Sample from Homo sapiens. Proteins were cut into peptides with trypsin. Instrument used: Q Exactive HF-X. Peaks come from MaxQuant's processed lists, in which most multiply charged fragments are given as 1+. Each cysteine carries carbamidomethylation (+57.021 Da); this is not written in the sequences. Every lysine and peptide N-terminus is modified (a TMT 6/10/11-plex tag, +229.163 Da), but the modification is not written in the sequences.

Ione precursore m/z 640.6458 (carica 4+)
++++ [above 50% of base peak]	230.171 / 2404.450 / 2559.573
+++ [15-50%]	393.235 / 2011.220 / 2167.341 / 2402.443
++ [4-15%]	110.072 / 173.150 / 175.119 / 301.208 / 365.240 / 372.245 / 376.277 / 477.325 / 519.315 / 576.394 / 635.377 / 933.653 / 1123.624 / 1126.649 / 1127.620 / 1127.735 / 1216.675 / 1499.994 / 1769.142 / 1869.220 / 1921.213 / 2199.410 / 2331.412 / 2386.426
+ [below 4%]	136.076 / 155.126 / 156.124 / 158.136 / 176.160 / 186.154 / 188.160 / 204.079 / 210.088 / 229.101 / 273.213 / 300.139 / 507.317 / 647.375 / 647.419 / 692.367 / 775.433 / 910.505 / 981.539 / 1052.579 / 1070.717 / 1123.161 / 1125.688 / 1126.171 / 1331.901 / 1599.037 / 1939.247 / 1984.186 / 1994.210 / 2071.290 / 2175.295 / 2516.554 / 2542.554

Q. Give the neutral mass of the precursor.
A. Taking the proton mass 1.00728 off the m/z and then multiplying by 4 gives 2558.554 Da.

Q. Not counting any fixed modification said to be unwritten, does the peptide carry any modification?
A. No, none to report.

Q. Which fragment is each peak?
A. 110.07 [H immonium], 136.08 [Y immonium], 230.17 [cleaved tag], 300.14 [int. PMA], 365.24 [a_1], 376.28 [y_1], 393.24 [b_1], 477.33 [y_2], 576.39 [y_3], 692.37 [b_4], 933.65 [y_4], 1070.72 [y_5], 1127.74 [y_6], 1599.04 [y_8], 1769.14 [y_10], 1939.25 [y_12], 1984.19 [b_12], 2167.34 [y_14], 2559.57 [parent]

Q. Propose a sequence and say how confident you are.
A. YPMAVGLNKGHKVTK
Assignment confidence: confident

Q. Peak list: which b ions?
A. b1, b4 and b12.

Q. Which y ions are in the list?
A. y1, y2, y3, y4, y5, y6, y8, y10, y12 and y14.

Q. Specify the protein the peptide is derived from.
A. Large ribosomal subunit protein eL36 (RPL36, Q9Y3U8), residues 5 to 19.

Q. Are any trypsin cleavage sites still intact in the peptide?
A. Yes: after K9 and K12 (2 in all).